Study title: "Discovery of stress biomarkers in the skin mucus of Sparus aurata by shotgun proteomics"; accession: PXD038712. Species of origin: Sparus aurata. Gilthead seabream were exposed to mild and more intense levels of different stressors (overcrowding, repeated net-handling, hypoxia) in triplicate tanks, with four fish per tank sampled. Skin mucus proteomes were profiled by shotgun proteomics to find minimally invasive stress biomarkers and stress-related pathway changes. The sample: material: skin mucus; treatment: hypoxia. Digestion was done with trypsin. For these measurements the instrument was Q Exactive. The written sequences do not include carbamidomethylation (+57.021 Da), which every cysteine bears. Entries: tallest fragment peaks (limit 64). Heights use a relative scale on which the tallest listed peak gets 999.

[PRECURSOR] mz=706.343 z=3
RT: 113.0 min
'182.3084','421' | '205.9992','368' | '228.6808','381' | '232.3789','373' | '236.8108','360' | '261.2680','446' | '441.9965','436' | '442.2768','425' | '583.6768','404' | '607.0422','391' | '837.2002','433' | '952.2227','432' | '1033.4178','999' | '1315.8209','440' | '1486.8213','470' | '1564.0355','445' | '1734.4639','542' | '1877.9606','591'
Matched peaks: 442.28: y4, 1033.42: b8
Best hit: WTRPDMMDVTDVEVGLPR
Confidence: uncertain, 60%
Observed mass: 2116.007 Da